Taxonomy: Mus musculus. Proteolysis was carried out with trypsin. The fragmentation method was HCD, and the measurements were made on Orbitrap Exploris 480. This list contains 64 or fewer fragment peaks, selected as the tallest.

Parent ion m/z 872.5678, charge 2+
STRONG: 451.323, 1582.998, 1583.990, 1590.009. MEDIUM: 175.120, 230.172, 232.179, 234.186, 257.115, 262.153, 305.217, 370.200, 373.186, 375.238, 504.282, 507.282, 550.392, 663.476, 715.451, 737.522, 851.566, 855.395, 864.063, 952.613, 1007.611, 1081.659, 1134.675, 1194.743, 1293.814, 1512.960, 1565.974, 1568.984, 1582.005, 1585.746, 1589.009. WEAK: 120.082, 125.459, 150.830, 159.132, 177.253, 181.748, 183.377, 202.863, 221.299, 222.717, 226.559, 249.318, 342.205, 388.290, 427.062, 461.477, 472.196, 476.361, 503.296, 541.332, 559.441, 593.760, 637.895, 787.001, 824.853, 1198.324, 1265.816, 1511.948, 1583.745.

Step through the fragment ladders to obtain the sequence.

In neutral form, the 2+ precursor at m/z 872.5678 has a mass of 1743.121 Da.

The y ions, taken from the C-terminus, build up from water plus a proton (19.018):
y1 451.323: +432.305 = K(+304.21)
y2 550.392: +99.069 = V
y3 663.476: +113.084 = L/I
y 1007.611: +344.135 = residues not identified by this step
Delta (MH+ - last y): 736.52 = K(+304.21) with the terminal +304.21

b ladder (N-terminus first), start = proton (1.007):
b1 737.522: +736.515 = K(+304.21) with the terminal +304.21
b2 851.566: +114.044 = N
b3 952.613: +101.047 = T
b4 1081.659: +129.046 = E
b5 1194.743: +113.084 = L/I
b6 1293.814: +99.071 = V
Last b ion to MH+ minus water: 432.30 = K(+304.21)

[TMTpro]-K[TMTpro]NTELVK[TMTpro] is the matched peptide, and its calculated mass is 1743.108 Da. These steps cannot tell L from I.

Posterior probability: 95%
Peaks accounted for:
451.323 → y_1+
1081.659 → b_4+
1293.814 → b_6+
737.522 → b_1+
1194.743 → b_5+
1007.611 → y_6+
851.566 → b_2+
550.392 → y_2+
305.217 → tag ion
952.613 → b_3+
663.476 → y_3+
342.205 → internal ELV
1265.816 → a_6+
541.332 → b_4++